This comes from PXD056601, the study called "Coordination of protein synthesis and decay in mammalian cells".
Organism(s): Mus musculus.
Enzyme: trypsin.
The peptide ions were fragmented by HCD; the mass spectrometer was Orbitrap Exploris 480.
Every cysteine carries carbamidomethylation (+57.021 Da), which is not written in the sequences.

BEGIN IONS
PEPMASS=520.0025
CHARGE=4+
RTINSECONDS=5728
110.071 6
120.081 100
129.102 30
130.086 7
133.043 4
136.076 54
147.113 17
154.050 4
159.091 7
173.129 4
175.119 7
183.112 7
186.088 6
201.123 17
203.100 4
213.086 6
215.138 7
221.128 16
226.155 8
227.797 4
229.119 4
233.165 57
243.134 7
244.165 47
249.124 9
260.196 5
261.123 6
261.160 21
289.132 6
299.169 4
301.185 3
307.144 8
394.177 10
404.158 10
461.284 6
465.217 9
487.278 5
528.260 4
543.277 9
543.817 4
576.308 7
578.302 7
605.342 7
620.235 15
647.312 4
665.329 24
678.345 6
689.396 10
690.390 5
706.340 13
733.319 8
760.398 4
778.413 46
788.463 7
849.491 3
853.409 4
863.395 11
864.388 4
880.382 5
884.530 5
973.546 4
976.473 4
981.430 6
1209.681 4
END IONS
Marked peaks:
m/z 147.113: y1
m/z 244.165: y2
m/z 647.312: y5
m/z 863.395: y7
m/z 976.473: y8
m/z 543.277: b5
m/z 706.340: b6
m/z 853.409: b7
m/z 129.102: y1-18
m/z 130.086: y1-17
m/z 226.155: y2-18
m/z 678.345: a6
m/z 404.158: int(DCK)
m/z 120.081: immonium F
m/z 133.043: immonium C(cam)
m/z 136.076: immonium Y
Best match: KIGDEYFTFITDCKDPK
Confidence: 0.99
Alternatives: none found
Chemical formula: C94H141N21O30S | Monoisotopic mass: 2075.9874 Da | Precursor error: -3.1 ppm | Explained intensity: 43% | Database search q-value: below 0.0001 | Organism: Mus musculus | Observed mass: 2075.981 Da
Likely interfering peptide: EVLELGQVLDTGKR, charge 3, m/z 519.63; its peaks: y1 175.119, b2 229.119, y4 461.284, y5 576.308, y6 689.396, y7 788.463, y9 973.546